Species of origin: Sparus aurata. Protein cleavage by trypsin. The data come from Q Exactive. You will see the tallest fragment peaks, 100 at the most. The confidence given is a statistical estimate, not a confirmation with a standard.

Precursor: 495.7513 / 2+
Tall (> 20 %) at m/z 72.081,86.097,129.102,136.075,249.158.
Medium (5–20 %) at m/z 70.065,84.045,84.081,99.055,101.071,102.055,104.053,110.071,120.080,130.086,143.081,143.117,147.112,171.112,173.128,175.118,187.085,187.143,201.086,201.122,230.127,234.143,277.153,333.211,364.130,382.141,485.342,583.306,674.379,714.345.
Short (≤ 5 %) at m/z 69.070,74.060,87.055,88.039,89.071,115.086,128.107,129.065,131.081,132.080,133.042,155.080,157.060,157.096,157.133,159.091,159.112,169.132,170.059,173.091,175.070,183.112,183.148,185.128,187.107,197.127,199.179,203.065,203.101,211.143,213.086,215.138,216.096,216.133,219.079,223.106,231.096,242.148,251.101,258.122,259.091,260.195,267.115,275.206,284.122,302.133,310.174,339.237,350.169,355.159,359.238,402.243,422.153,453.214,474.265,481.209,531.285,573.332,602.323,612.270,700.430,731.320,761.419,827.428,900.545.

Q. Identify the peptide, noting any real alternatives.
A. YIMSYVSK (high, 99%)

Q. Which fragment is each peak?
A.
147.112 y1 +K
234.143 y2 +S
333.211 y3 +V
583.306 y5 +SY
714.345 y6 +M
827.428 y7 +I
277.153 b2 +YI
129.102 y1-H2O
130.086 y1-NH3
216.133 y2-H2O
249.158 a2
159.112 int VS-CO
187.107 int VS
219.079 int MS
223.106 int SY-CO
251.101 int SY
350.169 int SYV
364.130 int MSY-H2O
382.141 int MSY
481.209 int MSYV
72.081 imm V
84.081 imm K-NH3
86.097 imm L/I
104.053 imm M
136.075 imm Y
Further peaks fit a co-eluting peptide: VAAETLSLSQPLKK [z=3] - b2 171.112, b3 242.148, y2 275.206, y4 485.342, y6 700.430, y8 900.545